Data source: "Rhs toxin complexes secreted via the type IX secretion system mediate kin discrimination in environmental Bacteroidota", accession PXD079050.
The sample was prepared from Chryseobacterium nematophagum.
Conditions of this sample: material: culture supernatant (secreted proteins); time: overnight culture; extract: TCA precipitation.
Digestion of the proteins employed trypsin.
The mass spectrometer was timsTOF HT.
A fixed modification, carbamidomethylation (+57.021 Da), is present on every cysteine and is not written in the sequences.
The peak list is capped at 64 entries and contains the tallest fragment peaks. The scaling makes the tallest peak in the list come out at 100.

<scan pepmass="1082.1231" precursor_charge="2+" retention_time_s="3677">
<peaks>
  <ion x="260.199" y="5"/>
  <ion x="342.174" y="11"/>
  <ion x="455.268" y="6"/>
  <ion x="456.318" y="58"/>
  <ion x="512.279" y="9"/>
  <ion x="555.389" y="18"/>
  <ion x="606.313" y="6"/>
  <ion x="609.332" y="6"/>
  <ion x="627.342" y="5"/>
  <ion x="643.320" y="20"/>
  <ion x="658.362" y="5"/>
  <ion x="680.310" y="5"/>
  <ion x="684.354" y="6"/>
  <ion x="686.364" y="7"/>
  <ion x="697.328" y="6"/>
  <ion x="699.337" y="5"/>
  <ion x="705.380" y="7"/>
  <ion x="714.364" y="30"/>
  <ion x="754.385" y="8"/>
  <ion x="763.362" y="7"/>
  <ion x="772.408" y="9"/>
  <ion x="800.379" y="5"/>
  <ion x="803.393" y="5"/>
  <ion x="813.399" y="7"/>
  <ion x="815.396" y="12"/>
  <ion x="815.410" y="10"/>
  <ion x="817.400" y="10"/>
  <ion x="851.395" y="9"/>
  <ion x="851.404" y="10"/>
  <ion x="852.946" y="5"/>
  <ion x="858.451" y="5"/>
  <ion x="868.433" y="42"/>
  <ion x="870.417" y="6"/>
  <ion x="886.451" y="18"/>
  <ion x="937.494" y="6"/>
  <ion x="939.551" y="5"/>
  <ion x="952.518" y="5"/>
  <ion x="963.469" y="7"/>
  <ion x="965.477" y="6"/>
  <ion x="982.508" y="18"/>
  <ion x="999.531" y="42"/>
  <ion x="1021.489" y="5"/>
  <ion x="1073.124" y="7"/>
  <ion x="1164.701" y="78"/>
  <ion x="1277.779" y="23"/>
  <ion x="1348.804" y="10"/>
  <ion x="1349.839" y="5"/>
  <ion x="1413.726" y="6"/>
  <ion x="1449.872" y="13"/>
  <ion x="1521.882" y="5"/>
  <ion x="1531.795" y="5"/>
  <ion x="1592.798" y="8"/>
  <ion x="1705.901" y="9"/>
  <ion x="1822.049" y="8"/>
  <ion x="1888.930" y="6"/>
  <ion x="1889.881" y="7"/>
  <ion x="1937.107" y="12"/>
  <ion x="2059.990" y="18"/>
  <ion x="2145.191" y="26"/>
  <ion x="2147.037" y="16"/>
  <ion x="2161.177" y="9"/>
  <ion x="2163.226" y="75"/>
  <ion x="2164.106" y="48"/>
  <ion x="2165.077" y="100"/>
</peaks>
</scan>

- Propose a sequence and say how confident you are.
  {"NINIGMATALPDGNLIVPVIK": "99%"}

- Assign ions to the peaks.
  y2 at 260.199, y4 at 456.318, y5 at 555.389, y11 at 1164.701, y12 at 1277.779, y13 at 1348.804, y14 at 1449.872, y18 at 1822.049, b3 at 342.174, b4 at 455.268, b5 at 512.279, b6 at 643.320, b7 at 714.364, b8 at 815.410, b9 at 886.451, b10 at 999.531, b7-NH3 at 697.328, b9-H2O at 868.433, b10-NH3 at 982.508, a7 at 686.364, a9 at 858.451, precursor-H2O++ at 1073.124, precursor at 2163.226

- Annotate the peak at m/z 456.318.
  You are looking at y4 at m/z 456.318, which corresponds to the last 4 residues (PVIK), charge 1+.

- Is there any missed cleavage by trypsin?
  None.